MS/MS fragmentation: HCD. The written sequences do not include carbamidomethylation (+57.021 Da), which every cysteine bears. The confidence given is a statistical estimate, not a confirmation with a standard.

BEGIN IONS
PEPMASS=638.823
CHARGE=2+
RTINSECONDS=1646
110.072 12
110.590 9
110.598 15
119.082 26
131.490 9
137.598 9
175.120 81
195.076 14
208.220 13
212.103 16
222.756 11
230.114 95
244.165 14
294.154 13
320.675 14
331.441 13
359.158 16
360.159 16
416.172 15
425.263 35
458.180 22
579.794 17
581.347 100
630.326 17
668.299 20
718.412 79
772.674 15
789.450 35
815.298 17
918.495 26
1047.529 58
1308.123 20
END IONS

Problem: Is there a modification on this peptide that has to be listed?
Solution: Nope.

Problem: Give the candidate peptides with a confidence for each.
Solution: TQEEAHGVLHR
Chance of being right: 0.99

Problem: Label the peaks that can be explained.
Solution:
110.072,immonium H
175.120,y1
212.103,b2-18
230.114,b2
359.158,b3
425.263,y3
579.794,y10-17^2
581.347,y5
718.412,y6
789.450,y7
918.495,y8
1047.529,y9

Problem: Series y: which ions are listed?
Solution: y1, y3, y5, y6, y7, y8 and y9.